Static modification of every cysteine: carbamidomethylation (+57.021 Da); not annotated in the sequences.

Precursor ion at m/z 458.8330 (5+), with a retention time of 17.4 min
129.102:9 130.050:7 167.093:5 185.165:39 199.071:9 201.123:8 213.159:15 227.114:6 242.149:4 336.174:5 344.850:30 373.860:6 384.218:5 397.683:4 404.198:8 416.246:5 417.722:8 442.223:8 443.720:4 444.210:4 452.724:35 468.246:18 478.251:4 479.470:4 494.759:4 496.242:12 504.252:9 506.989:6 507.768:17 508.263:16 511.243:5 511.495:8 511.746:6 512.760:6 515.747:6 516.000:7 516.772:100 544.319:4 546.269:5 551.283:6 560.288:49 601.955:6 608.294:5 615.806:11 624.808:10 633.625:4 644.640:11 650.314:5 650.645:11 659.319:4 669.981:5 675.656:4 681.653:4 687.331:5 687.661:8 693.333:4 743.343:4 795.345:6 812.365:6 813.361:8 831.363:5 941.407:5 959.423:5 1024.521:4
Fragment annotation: 129.102: y1-H2O | 185.165: a2 | 213.159: b2 | 242.149: internal LQ | 344.850: y8 3+ | 373.860: y9 3+ | 417.722: y6 2+ | 468.246: y7 2+ | 478.251: b8 2+ | 507.768: y8-H2O 2+ | 508.263: y8-NH3 2+ | 512.760: b9-H2O 2+ | 516.772: y8 2+ | 551.283: y9-H2O 2+ | 560.288: y9 2+ | 615.806: y10-H2O 2+ | 624.808: y10 2+ | 650.645: y16 3+ | 659.319: y11-H2O 2+ | 693.333: y17 3+ | 1024.521: b9-H2O
Rank 1: VLQQERNSSESPTCSRRQK
Match confidence: 90%
PTMs: only the fixed ones; Bond coverage: 8 of 18; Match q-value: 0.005; Protein: Uncharacterized protein LOC113498449 (LOC113498449, A0A7E5W0W7); Position in protein: 1056-1074; Order not shown by the fragments: V1-L2, Q4-S8, C14-K19

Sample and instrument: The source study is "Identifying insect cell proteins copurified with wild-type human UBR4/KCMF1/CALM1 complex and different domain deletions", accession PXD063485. Sample organism: Trichoplusia ni. Complexes overexpressed in High Five cells, purified by HisTrap and size-exclusion chromatography; in-solution urea denaturation, DTT/IAA, digestion with trypsin, LysC or AspN (semi-specific N-terminal search); Orbitrap Exploris 480. Conditions of this sample: strain: High Five cells; material: purified recombinant human UBR4/KCMF1/CALM1 complex with copurified insect proteins; extract: HisTrap affinity and size-exclusion purification. The peptides come from proteins digested with trypsin. Run on Orbitrap Exploris 480, fragmented with HCD.